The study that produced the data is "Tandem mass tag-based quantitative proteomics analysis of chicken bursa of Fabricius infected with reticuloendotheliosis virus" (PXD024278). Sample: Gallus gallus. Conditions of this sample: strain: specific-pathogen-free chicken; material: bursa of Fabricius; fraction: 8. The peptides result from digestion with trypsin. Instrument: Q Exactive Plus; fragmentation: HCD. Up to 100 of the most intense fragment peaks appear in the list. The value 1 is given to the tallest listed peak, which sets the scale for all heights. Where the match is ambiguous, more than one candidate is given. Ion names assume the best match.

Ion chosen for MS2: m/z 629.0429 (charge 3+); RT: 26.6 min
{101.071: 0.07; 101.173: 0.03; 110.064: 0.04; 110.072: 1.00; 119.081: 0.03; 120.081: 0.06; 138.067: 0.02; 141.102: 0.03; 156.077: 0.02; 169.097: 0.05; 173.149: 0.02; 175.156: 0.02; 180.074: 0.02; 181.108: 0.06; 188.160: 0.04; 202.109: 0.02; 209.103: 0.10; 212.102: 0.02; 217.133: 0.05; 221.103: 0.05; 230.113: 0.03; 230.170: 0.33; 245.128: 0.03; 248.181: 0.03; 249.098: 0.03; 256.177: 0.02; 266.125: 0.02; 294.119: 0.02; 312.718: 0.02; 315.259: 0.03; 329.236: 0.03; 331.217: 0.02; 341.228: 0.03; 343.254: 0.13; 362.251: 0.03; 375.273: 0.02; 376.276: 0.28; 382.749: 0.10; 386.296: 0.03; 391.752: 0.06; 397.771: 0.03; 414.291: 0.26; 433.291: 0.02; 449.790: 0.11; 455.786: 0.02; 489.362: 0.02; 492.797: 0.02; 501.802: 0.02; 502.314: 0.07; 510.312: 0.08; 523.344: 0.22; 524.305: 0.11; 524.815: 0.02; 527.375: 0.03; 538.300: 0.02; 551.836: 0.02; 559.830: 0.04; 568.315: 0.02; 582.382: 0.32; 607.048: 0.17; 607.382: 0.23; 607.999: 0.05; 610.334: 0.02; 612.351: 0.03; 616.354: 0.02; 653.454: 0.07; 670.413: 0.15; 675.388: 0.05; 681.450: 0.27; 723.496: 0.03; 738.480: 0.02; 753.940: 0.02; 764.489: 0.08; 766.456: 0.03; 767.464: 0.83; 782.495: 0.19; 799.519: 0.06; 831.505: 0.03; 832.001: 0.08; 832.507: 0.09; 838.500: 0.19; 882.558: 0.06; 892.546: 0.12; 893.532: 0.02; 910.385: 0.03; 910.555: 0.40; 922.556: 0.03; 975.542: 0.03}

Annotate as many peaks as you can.
376.276	y1 +K[TMT6plex]
523.344	y2 +F
670.413	y3 +F
767.464	y4 +P
838.500	y5 +A
343.254	b1 +[TMT6plex]-L
414.291	b2 +A
582.382	b4 +PA
681.450	b5 +V
782.495	b6 +T
910.555	b7 +Q
559.830	b9²⁺ +HA
764.489	b6-H2O
892.546	b7-H2O
893.532	b7-NH3
315.259	a1
386.296	a2
653.454	a5
882.558	a7
141.102	AP-CO internal
169.097	AP internal
181.108	HA-CO internal
209.103	HA internal
212.102	TQ-H2O internal
217.133	PF-CO internal
230.113	TQ internal
245.128	PF internal
266.125	QH internal
101.071	Q immonium
110.072	H immonium
120.081	F immonium
230.170	whole tag

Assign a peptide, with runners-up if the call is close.
[TMT6plex]-LAPAVTQHAPFFK[TMT6plex] (firm)

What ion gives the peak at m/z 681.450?
The signal at m/z 681.450 corresponds to b5, namely the first 5 residues (LAPAV), charge 1+.

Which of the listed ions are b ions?
b1, b2, b4, b5, b6, b7 and b9.